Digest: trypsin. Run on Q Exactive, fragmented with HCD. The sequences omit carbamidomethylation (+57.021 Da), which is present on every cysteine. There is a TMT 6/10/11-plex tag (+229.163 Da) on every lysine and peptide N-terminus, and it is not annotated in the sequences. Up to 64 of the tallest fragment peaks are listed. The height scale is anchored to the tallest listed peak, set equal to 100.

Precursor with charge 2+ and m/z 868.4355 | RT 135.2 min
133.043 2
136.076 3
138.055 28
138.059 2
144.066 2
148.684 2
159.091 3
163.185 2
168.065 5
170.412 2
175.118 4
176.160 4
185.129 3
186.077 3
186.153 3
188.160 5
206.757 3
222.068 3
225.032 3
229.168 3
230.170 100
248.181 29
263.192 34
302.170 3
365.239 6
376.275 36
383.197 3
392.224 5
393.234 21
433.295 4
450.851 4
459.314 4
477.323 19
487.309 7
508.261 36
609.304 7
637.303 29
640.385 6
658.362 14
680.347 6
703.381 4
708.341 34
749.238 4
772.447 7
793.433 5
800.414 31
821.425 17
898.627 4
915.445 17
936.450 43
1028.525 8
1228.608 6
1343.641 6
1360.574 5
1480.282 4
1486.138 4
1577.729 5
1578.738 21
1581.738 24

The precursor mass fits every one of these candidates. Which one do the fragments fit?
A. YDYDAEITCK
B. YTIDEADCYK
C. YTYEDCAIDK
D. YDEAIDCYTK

The answer is YDEAIDCYTK, option D. Number of matched b and y ions: 6 for A, 4 for B, 4 for C and 14 for D.

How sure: 0.99
Identified fragments:
m/z 133.043: immonium C(cam)
m/z 136.076: immonium Y
m/z 185.129: int. AI
m/z 230.170: intact tag
m/z 365.239: a1
m/z 376.275: y1
m/z 393.234: b1
m/z 459.314: y2-18
m/z 477.323: y2
m/z 508.261: b2
m/z 609.304: a3
m/z 637.303: b3
m/z 640.385: y3
m/z 680.347: a4
m/z 708.341: b4
m/z 793.433: a5
m/z 800.414: y4
m/z 821.425: b5
m/z 915.445: y5
m/z 936.450: b6
m/z 1028.525: y6
m/z 1228.608: y8
m/z 1343.641: y9